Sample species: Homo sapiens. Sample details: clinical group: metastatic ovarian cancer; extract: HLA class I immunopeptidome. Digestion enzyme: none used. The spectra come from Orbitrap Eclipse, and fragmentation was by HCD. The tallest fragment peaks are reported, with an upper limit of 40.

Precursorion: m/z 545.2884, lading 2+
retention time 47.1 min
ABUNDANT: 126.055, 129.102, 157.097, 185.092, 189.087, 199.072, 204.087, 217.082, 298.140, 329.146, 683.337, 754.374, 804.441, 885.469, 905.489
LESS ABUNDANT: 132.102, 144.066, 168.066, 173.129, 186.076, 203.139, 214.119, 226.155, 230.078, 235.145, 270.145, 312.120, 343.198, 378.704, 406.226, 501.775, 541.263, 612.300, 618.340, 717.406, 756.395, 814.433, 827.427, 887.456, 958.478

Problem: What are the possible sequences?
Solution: SPTSVRQMAL
Confidence: high, 99%

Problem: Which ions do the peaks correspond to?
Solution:
132.102  y(1)
157.097  a(2)
185.092  b(2)
203.139  y(2)
378.704  b(7)^2
501.775  y(9)^2
618.340  y(5)
717.406  y(6)
756.395  b(7)
804.441  y(7)
905.489  y(8)
958.478  b(9)